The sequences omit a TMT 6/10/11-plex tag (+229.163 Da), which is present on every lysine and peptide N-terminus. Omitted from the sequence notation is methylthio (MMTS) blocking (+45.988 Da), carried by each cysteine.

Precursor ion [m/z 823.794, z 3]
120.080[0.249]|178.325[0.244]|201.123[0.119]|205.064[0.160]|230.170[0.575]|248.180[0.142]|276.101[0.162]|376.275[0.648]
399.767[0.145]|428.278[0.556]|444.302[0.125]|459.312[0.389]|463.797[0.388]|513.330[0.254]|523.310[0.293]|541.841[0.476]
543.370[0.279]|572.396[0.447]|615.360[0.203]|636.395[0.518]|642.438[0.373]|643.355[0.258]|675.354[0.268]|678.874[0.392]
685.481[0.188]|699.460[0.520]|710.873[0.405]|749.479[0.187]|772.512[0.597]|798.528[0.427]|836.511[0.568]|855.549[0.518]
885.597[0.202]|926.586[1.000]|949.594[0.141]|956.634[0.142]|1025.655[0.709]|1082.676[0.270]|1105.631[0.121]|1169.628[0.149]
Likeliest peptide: ITVVGVGAVGM(ox)ACAISILM(ox)K (99%)
Elemental formula: C102[13C]8H195N23[15N]2O29S4; Cleavages seen: 16 of 19; From protein: L-lactate dehydrogenase A chain (Ldha, P06151); Residues: 23-42; Neutral mass: 2468.360 Da
Peak labels: 926.586 b8, 1025.655 b9, 376.275 y1, 772.512 y5-CH4SO, 230.170 whole tag, 836.511 y5, 699.460 b5, 636.395 y3, 855.549 b7, 572.396 y3-CH4SO, 798.528 b6, 459.312 y2-CH4SO, 642.438 b4, 523.310 y2, 543.370 b3, 1082.676 b10, 885.597 y6-CH4SO, 685.481 y4-CH4SO, 749.479 y4, 276.101 GM(ox)A internal, 205.064 GM(ox) internal, 1169.628 y8, 956.634 y7-CH4SO, 949.594 y6, 444.302 b2, 1105.631 y8-CH4SO, 201.123 TV internal

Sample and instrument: Sample source (organism): Mus musculus. Conditions of this sample: strain: C57BL/6J; material: quadriceps muscle; extract: TiO2 phosphopeptide enrichment (acetyl-lysine flow-through); sex: female; mixed groups: young, aged, aged + Corylin, pooled reference. The peptides come from proteins digested with trypsin. The instrument in this experiment was Orbitrap Fusion Lumos.